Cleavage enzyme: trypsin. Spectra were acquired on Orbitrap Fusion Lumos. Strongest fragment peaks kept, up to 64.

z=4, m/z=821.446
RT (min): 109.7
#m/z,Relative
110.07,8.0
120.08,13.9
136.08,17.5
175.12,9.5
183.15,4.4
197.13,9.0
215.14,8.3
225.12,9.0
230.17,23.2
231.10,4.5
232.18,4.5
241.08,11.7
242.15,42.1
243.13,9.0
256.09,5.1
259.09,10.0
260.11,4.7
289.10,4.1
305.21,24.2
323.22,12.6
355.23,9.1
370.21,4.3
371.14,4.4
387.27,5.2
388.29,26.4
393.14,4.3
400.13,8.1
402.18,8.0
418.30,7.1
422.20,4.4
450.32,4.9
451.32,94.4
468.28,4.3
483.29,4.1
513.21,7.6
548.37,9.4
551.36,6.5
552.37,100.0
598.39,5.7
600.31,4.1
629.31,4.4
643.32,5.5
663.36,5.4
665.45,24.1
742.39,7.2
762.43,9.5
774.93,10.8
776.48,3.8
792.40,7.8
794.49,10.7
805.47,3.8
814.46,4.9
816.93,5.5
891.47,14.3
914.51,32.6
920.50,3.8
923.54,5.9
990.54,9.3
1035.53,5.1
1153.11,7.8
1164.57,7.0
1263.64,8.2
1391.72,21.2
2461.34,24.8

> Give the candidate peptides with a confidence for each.
* LQIQC[Carbamidomethyl]VVEDDK[TMTpro]VGTDLLEEEITK[TMTpro], secure, 99%

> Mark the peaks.
197.13 -> IT-H2O internal; 215.14 -> IT internal; 225.12 -> b2-NH3; 231.10 -> EE-CO internal; 241.08 -> EE-H2O internal; 242.15 -> b2; 243.13 -> LE internal; 259.09 -> EE internal; 260.11 -> C[Carbamidomethyl]V internal; 289.10 -> QC[Carbamidomethyl] internal; 305.21 -> tag ion; 355.23 -> b3; 370.21 -> QIQ internal; 402.18 -> IQC[Carbamidomethyl] internal; 451.32 -> y1; 483.29 -> b4; 552.37 -> y2; 643.32 -> b5; 663.36 -> DDK[TMTpro] internal; 665.45 -> y3; 742.39 -> b6; 762.43 -> DDK[TMTpro]V internal; 776.48 -> y4-H2O; 792.40 -> EDDK[TMTpro] internal; 794.49 -> y4; 816.93 -> b11^2; 923.54 -> y5

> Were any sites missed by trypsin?
Yes; the enzyme missed 1, after K11.

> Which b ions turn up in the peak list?
b2, b3, b4, b5, b6 and b11.